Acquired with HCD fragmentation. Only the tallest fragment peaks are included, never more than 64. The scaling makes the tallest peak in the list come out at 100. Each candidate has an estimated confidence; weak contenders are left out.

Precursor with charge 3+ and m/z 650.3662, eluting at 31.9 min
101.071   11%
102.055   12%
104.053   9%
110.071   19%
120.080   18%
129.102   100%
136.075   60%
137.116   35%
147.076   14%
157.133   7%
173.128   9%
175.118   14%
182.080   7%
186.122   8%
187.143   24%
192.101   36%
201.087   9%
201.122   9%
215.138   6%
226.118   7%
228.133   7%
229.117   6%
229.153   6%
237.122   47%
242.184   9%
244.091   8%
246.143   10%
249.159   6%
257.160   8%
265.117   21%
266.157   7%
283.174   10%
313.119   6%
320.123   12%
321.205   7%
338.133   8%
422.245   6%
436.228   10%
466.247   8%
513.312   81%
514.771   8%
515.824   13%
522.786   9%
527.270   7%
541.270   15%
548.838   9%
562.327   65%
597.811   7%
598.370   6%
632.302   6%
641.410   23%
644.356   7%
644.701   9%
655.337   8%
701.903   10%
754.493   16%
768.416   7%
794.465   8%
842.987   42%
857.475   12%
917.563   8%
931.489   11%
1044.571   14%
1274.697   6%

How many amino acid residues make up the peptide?
Its length is 16 residues.

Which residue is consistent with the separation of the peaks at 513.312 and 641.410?
The match is lysine (K): gap 128.098, residue mass 128.095.

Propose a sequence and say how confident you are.
YTPGKKEDLYLKPIQR
Match confidence: firm, 99%

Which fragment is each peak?
101.071 imm(Q), 102.055 imm(E), 136.075 imm(Y), 175.118 y1, 237.122 a2, 257.160 y4 2+, 265.117 b2, 283.174 internal PGK, 321.205 y5 2+, 513.312 y4, 515.824 y8 2+, 562.327 y14 3+, 641.410 y5, 644.356 precursor-H2O 3+, 655.337 internal PGKKED, 701.903 y11 2+, 754.493 y6, 794.465 y13 2+, 842.987 y14 2+, 917.563 y7, 1274.697 y10